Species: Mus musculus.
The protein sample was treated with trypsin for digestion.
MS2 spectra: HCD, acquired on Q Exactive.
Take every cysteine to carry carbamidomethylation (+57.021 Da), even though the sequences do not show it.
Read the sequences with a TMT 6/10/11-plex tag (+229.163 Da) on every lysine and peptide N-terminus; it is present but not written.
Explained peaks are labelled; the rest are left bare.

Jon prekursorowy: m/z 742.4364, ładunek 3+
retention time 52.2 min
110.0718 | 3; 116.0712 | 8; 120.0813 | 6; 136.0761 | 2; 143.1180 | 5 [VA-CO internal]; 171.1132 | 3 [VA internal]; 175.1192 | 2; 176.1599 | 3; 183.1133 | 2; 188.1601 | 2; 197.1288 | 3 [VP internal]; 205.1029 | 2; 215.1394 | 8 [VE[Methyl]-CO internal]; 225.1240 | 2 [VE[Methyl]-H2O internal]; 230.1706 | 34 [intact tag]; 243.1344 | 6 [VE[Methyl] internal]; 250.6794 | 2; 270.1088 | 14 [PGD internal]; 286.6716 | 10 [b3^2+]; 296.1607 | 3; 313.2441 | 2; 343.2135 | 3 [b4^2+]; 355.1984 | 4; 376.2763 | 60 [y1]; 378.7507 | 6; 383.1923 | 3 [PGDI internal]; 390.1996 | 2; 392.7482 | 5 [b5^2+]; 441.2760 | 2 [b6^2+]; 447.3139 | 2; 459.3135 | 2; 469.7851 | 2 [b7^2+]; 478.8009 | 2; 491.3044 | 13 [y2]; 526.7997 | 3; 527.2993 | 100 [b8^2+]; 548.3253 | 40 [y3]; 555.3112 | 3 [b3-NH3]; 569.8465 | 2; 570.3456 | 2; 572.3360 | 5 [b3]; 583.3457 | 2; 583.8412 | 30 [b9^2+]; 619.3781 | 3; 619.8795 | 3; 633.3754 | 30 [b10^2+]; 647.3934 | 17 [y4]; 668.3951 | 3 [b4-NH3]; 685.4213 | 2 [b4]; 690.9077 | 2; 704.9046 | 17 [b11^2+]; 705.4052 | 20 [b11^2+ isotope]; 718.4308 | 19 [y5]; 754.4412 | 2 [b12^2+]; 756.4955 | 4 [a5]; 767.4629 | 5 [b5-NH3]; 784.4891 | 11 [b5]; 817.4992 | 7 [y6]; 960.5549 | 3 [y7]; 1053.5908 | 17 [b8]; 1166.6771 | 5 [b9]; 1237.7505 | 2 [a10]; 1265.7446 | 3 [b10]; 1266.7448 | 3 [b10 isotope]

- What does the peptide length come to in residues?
  Length: 17 residues.

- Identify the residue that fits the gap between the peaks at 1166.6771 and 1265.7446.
  The gap comes to 99.0675. The residue that fits is valine (V), residue mass 99.0684.

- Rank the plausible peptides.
  ARDIVPGDIVE[Methyl]VAVGDK - good

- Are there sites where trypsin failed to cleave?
  1 missed, following R2.

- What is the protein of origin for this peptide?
  Sarcoplasmic/endoplasmic reticulum calcium ATPase 1 (Atp2a1, Q8R429), residues 142 to 158 (not unique: other genes encoding it, 1).

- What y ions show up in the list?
  y1, y2, y3, y4, y5, y6 and y7.